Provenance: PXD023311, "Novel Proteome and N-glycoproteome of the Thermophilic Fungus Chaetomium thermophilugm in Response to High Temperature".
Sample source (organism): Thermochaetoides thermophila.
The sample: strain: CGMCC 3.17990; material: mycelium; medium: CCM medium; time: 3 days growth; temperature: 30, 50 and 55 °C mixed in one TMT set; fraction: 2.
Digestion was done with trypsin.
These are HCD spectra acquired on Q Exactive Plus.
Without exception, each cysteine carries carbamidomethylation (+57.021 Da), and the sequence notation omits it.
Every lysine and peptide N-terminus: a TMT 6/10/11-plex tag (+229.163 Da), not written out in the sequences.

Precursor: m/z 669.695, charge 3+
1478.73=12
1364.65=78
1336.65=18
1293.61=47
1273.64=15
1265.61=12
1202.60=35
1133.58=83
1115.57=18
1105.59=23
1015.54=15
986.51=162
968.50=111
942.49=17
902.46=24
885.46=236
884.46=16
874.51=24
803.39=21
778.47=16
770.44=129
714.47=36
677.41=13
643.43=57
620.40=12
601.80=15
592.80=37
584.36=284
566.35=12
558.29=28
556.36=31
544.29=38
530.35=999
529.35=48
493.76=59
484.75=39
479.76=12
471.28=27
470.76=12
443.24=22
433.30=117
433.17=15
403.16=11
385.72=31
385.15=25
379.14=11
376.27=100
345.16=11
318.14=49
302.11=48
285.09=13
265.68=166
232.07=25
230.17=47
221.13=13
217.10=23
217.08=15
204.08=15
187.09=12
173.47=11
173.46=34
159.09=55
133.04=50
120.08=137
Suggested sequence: GPSIWDTFCAIPGK
Certainty: 0.99
Competing matches: none in contention
Modified residues: only the fixed ones; Molecular formula: C87[13C]8H145N19[15N]2O24S; Cleavages seen: 11 of 13; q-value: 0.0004; Order taken from the database: G1-S3
Peak labels: imm(F) at 120.08; imm(C(cam)) at 133.04; imm(W) at 159.09; internal CA-CO at 204.08; internal DT at 217.08; tag ion at 230.17; internal CA at 232.07; y3^2+ at 265.68; internal WD at 302.11; internal CAI at 345.16; y1 at 376.27; internal FCA at 379.14; internal WDT-H2O at 385.15; internal WDT at 403.16; y2 at 433.30; b3 at 471.28; y3 at 530.35; a4 at 556.36; b4-H2O at 566.35; b4 at 584.36; y4 at 643.43; y5 at 714.47; b5 at 770.44; y6 at 874.51; b6 at 885.46; b7-H2O at 968.50; b7 at 986.51; y8-NH3 at 1105.59; b8-H2O at 1115.57; b8 at 1133.58; a9 at 1265.61; b9 at 1293.61; a10 at 1336.65; b10 at 1364.65
Another precursor seems to contribute: CLDQGVLLVTGPFK, charge 3, m/z 669.06; its peaks: y4 at 677.41; y5 at 778.47; b5 at 803.39; b6 at 902.46; b7 at 1015.54